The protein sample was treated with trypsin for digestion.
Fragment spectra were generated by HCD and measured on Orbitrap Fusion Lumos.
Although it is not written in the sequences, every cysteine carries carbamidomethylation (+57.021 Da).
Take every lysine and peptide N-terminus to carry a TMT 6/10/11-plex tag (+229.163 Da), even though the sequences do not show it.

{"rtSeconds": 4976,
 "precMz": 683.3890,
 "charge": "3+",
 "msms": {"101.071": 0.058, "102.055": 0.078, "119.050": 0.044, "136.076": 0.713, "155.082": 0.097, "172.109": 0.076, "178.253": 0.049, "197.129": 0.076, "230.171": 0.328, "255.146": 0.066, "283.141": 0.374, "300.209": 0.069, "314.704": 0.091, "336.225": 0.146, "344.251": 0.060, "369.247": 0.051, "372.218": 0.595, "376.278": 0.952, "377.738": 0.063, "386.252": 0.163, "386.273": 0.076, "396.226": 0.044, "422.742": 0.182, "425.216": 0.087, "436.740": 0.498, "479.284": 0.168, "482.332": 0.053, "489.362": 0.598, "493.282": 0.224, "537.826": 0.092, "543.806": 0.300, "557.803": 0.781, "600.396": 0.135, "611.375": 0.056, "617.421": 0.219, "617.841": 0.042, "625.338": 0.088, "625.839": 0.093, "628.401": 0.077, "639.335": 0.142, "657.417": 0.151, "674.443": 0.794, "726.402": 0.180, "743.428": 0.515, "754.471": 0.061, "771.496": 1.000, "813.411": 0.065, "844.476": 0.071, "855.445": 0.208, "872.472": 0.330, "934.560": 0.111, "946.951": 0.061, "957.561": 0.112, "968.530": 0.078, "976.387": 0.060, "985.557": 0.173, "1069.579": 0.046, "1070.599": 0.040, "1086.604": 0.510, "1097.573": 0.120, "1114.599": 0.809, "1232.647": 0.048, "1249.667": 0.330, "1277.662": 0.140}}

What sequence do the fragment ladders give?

The neutral mass is 2047.145 Da for the 3+ precursor at m/z 683.3890.

Beginning at water plus a proton (19.018), read the y ions from the C-terminus:
y1 376.278: +357.260 = K(+229.16)
y2 489.362: +113.084 = L/I
y3 617.421: +128.059 = Q
y4 674.443: +57.022 = G
y5 771.496: +97.053 = P
y6 934.560: +163.064 = Y
Intact peptide (MH+) less the final y ion: 1113.59 = a gap, left open

Reading from the N-terminal end, the b series starts at a proton (1.007):
b1 386.273: +385.266 = R with the terminal +229.16
b3 628.401: +242.128 = possibly E + L/I
b4 743.428: +115.027 = D
b5 872.472: +129.044 = E
b6 985.557: +113.085 = L/I
b7 1114.599: +129.042 = E
b8 1277.662: +163.063 = Y

Result: R{242.128}DELEYPGQLK, incomplete where a mass is shown. L stands for leucine or isoleucine, which have the same mass.

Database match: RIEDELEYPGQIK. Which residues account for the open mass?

Gap 242.128 -> IE (242.127)
Whole peptide: calculated 2047.136 Da, measured 2047.145.

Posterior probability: 99%
Labelled peaks: 771.50 y5, 376.28 y1, 1114.60 b7, 674.44 y4, 557.80 b7^2, 136.08 immonium Y, 489.36 y2, 372.22 b4^2, 743.43 b4, 1086.60 a7, 436.74 b5^2, 283.14 internal-PGQ, 872.47 b5, 1249.67 a8, 230.17 tag ion, 493.28 b6^2, 617.42 y3, 855.45 b5-NH3, 726.40 b4-NH3, 985.56 b6, 386.25 y5^2, 657.42 y4-NH3, 639.34 b8^2, 1277.66 b8, 1097.57 b7-NH3, 957.56 a6, 934.56 y6, 155.08 internal-PG, 314.70 b3^2, 102.06 immonium E, 968.53 b6-NH3, 628.40 b3, 386.27 b1, 844.48 a5, 377.74 y5-NH3^2, 754.47 y5-NH3, 101.07 immonium Q, 611.38 b3-NH3, 482.33 b2-NH3, 396.23 internal-PGQI